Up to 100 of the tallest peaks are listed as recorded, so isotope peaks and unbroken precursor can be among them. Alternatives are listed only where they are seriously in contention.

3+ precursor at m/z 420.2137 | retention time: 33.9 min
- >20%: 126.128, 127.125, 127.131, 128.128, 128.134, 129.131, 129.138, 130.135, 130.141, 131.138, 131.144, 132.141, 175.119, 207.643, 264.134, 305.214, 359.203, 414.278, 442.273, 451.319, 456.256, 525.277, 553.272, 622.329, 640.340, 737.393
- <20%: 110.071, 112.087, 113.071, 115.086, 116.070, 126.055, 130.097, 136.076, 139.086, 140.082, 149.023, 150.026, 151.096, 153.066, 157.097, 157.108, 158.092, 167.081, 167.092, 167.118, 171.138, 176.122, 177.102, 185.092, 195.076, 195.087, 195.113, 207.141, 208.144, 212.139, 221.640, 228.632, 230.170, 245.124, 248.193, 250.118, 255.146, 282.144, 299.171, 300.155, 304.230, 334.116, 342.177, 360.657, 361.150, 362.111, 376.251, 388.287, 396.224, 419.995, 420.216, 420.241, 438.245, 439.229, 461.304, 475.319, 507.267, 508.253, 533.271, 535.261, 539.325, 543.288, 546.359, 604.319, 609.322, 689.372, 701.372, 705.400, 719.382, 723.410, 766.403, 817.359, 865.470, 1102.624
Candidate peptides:
1. [+304.2071]-HPPS[+79.9663]PPSR (0.99)
Error: +0.1 ppm; Intensity explained: 71%; Bond coverage: 5 of 7; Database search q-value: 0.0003; Protein: Platelet endothelial aggregation receptor 1 (Pear1, Q8VIK5); Protein positions: 1023-1030; Order taken from the database: P3-S4, P6-S7
Ion assignments: 175.119 is y1 | 359.203 is y3 | 456.256 is y4 | 228.632 is y4^2 | 360.657 is y6^2 | 817.359 is y7 | 442.273 is b1 | 221.640 is b1^2 | 539.325 is b2 | 157.108 is y1-18 | 158.092 is y1-17 | 245.124 is y2-17 | 342.177 is y3-17 | 438.245 is y4-18 | 439.229 is y4-17 | 525.277 is y5-98 | 622.329 is y6-98 | 719.382 is y7-98 | 705.400 is b4-98 | 414.278 is a1 | 420.216 is parent^3 | 157.097 is internal PS-28 | 167.081 is internal PS-18 | 167.118 is internal PP-28 | 185.092 is internal PS | 195.113 is internal PP | 264.134 is internal PPS-18 | 282.144 is internal PPS | 362.111 is internal PPS[+79.9663] | 110.071 is H immonium | 112.087 is R-17 immonium | 305.214 is whole tag | 126.128 is reporter ion | 127.125 is reporter ion | 127.131 is reporter ion | 128.128 is reporter ion | 128.134 is reporter ion | 129.131 is reporter ion | 129.138 is reporter ion | 130.135 is reporter ion | 130.141 is reporter ion | 131.138 is reporter ion | 131.144 is reporter ion | 132.141 is reporter ion | 176.122 is y1 iso1

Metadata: The sample comes from Mus musculus. Sample details: material: chondrocytes; extract: phosphopeptide enriched (Fe-NTA); fraction: 12. The digestion used trypsin. The instrument was Orbitrap Fusion Lumos.